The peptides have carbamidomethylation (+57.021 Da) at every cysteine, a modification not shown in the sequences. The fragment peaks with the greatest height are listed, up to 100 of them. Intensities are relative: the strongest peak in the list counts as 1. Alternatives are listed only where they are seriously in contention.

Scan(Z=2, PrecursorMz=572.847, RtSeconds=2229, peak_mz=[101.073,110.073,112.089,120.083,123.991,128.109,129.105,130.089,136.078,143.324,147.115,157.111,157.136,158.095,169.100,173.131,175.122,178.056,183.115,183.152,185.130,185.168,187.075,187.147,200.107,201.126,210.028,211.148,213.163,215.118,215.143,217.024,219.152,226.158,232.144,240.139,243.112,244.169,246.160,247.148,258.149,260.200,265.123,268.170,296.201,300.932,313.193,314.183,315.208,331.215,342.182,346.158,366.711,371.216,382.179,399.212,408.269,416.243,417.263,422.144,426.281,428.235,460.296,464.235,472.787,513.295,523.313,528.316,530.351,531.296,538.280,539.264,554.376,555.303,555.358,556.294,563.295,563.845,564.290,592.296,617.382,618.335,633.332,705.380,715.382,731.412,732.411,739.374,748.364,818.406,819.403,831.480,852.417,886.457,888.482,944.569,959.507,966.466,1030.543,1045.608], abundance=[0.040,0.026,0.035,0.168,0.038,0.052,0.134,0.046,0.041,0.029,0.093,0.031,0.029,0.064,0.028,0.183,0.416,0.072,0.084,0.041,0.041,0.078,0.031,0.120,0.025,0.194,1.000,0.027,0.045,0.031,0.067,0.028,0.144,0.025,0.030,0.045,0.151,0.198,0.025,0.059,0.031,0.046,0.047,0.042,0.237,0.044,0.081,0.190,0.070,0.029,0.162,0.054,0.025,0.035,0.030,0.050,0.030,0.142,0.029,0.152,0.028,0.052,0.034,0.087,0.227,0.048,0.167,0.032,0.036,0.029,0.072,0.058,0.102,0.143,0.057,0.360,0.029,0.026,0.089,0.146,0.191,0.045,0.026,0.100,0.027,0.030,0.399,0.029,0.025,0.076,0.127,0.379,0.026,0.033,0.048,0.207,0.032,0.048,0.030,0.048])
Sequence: VTIVDSLNKR
Certainty: confident, 99%
Chemical formula: C49H89N15O16
Calculated monoisotopic mass: 1143.6612 Da
Cleavages seen: 8 of 9
Order not shown by the fragments: N8-K9
Peak annotations:
- 175.122: y(1)+
- 732.411: y(6)+
- 831.480: y(7)+
- 296.201: b(3)-H2O+
- 472.787: y(8)++
- 944.569: y(8)+
- 201.126: b(2)+
- 617.382: y(5)+
- 173.131: a(2)+
- 523.313: y(9)++
- 416.243: y(7)++
- 183.115: b(2)-H2O+
- 158.095: y(1)-NH3+
- 1045.608: y(9)+
- 530.351: y(4)+
- 112.089: R-NH3 immonium
- 528.316: b(5)+
- 157.111: y(1)-H2O+
- 417.263: y(3)+
- 715.382: y(6)-NH3+
- 563.845: p-H2O++
- 366.711: y(6)++

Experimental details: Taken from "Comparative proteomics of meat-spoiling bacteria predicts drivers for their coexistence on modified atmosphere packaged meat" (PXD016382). Recorded for this sample: material: bacterial cells; medium: meat simulation medium; time: exponential growth phase. enzyme=trypsin. Instrument: Q Exactive HF-X, HCD.